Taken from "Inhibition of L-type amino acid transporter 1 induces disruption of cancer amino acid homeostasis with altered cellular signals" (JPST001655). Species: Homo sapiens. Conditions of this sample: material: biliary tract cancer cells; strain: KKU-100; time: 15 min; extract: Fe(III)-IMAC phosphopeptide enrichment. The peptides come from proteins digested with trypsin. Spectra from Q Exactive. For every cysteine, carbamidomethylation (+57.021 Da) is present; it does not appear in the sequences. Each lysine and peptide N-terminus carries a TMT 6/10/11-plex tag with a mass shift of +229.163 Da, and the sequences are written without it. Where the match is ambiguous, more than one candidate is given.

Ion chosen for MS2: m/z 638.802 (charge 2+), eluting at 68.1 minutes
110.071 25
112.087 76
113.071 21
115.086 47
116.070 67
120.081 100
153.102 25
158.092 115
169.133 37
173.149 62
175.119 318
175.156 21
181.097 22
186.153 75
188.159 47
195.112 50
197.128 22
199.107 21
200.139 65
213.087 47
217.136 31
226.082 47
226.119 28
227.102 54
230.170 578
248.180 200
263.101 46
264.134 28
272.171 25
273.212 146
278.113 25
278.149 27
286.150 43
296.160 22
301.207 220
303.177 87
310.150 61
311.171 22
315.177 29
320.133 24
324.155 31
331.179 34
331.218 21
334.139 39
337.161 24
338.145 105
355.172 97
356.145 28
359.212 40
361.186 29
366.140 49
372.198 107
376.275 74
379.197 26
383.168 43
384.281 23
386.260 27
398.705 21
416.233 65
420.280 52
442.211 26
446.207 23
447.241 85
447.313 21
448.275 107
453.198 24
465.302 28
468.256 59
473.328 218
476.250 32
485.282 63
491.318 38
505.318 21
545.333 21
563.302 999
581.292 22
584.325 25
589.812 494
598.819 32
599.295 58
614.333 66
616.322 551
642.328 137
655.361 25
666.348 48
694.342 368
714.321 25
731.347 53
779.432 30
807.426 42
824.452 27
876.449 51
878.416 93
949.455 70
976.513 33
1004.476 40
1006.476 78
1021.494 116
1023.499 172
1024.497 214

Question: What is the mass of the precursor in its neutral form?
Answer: 1275.589 Da, calculated as (m/z − 1.00728) × 2.

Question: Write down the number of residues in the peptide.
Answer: 8 residues in total.

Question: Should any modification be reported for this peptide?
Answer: Yes, the following: phosphorylation on S6.

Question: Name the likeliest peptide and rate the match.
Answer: AFDMIS(ph)QR (prob. 99%)

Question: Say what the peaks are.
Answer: R-NH3 immonium = 112.087 | F immonium = 120.081 | y1-NH3 = 158.092 | y1 = 175.119 | tag ion = 230.170 | int. FD = 263.101 | a1 = 273.212 | y2-NH3 = 286.150 | b1 = 301.207 | y2 = 303.177 | y3-H3PO4 = 372.198 | a2 = 420.280 | b2 = 448.275 | y4-H3PO4 = 485.282 | b3 = 563.302 | p-H3PO4++ = 589.812 | y5-H3PO4 = 616.322 | a4 = 666.348 | b4 = 694.342 | y6-H3PO4 = 731.347 | a5 = 779.432 | b5 = 807.426 | b6-H3PO4 = 876.449 | y7-H3PO4 = 878.416

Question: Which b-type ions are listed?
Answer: b1, b2, b3, b4 and b5.

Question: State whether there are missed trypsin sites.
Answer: There are none.